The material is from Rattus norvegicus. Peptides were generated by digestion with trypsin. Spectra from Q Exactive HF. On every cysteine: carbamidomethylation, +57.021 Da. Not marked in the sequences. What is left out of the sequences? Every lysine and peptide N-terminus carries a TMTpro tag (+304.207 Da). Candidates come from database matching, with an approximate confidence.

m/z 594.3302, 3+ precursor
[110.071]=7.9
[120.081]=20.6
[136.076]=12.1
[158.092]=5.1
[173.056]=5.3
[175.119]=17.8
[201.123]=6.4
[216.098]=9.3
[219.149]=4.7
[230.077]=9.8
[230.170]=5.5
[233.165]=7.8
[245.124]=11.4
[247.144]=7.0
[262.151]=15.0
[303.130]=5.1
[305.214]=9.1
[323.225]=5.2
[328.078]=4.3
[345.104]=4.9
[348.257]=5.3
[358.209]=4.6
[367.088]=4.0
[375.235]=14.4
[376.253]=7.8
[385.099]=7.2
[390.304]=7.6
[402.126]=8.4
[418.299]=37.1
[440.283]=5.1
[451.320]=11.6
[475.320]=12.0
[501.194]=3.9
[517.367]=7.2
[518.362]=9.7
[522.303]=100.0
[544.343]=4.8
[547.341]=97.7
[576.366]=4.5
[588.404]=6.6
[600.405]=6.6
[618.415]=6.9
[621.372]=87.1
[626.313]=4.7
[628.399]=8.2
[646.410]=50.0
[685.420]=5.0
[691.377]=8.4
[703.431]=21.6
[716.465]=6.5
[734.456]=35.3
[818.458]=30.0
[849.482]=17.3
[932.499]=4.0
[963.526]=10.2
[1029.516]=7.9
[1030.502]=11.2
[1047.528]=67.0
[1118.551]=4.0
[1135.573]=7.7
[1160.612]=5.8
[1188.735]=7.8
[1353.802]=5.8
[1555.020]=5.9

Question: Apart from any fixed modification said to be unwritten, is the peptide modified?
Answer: Modifications to report: none.

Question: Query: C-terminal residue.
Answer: R, arginine.

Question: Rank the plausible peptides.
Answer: LEVGDNDLVFISR
How sure: very high, 99%

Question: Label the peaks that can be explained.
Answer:
* 175.119 = y1
* 262.151 = y2
* 375.235 = y3
* 522.303 = y4
* 621.372 = y5
* 734.456 = y6
* 849.482 = y7
* 963.526 = y8
* 1135.573 = y10
* 418.299 = b1
* 547.341 = b2
* 646.410 = b3
* 703.431 = b4
* 818.458 = b5
* 932.499 = b6
* 1047.528 = b7
* 1160.612 = b8
* 158.092 = y1-NH3
* 245.124 = y2-NH3
* 358.209 = y3-NH3
* 1118.551 = y10-NH3
* 628.399 = b3-H2O
* 685.420 = b4-H2O
* 1029.516 = b7-H2O
* 1030.502 = b7-NH3
* 390.304 = a1
* 618.415 = a3
* 173.056 = internal GD
* 201.123 = internal IS
* 219.149 = internal VF-CO
* 230.077 = internal DN
* 247.144 = internal VF
* 345.104 = internal DND
* 402.126 = internal GDND
* 120.081 = imm. F
* 305.214 = intact tag